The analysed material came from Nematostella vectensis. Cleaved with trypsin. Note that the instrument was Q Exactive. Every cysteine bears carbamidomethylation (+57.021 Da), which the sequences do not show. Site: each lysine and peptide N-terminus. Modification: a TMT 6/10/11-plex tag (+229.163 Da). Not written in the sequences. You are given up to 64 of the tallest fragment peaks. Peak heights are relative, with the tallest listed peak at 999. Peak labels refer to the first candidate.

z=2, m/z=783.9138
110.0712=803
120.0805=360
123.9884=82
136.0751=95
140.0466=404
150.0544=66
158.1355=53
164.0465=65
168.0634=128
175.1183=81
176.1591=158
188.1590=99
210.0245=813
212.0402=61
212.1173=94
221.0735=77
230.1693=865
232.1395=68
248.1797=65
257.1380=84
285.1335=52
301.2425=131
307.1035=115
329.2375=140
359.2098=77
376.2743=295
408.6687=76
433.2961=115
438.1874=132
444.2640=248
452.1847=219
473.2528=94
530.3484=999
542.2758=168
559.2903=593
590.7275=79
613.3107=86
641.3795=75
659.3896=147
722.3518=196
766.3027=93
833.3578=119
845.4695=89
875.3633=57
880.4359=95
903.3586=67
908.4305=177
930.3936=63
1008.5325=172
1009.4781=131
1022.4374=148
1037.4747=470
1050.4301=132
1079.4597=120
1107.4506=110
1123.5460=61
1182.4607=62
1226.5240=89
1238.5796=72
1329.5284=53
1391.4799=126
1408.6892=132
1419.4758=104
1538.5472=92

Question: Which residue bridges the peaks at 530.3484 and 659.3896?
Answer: Difference 129.0412, in line with glutamate (E) (residue mass 129.0426).

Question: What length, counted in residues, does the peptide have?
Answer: 9 residues.

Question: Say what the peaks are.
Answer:
  136.08 immonium Y
  230.17 cleaved tag
  301.24 a1
  329.24 b1
  376.27 y1
  433.30 y2
  444.26 b2
  530.35 y3
  559.29 b3
  641.38 y4-H2O
  659.39 y4
  722.35 b4
  845.47 y5
  880.44 a5
  908.43 b5
  1008.53 y6
  1009.48 a6
  1037.47 b6
  1238.58 y8

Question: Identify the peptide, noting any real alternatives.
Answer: VDDYWEPGK
Conf.: almost certain, 99%
Runners-up: nothing close